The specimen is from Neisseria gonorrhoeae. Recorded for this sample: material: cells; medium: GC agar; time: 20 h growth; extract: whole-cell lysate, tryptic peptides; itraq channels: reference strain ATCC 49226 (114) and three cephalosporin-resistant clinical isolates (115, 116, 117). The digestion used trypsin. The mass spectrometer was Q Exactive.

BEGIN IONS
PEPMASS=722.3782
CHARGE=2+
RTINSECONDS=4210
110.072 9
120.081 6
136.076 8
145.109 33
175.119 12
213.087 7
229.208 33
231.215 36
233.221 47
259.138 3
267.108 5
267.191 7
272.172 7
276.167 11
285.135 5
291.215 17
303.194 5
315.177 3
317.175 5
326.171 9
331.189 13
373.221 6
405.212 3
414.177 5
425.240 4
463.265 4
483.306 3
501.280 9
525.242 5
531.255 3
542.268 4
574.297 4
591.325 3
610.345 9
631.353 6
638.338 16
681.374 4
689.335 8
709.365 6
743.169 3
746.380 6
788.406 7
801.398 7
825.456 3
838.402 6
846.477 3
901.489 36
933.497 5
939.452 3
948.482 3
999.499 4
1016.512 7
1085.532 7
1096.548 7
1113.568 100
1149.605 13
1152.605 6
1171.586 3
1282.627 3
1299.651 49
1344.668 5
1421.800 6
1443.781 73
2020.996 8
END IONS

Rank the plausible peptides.
[iTRAQ4plex]-WPDIVFHETR
P(correct): 0.99

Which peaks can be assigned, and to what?
110.072 [imm H], 120.081 [imm F], 145.109 [whole tag], 175.119 [y1], 259.138 [y2-17], 276.167 [y2], 303.194 [a1], 326.171 [internal-PDI], 331.189 [b1], 405.212 [y3], 414.177 [internal-FHE], 425.240 [internal-PDIV], 525.242 [y4-17], 542.268 [y4], 638.338 [b4-18], 689.335 [y5], 709.365 [internal-PDIVFH], 788.406 [y6], 901.489 [y7], 1016.512 [y8], 1096.548 [y9-17], 1113.568 [y9]

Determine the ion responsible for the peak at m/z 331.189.
The peak at m/z 331.189 is assigned to b1, which represents the first residue (W), charge 1+.

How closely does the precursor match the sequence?
Taking 722.3787 as the calculated m/z, the error equals -0.7 ppm.

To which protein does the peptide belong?
Peptide chain release factor 3 (prfC, Q5FA25), residues 516 to 525.

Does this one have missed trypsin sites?
Missed cleavages: none.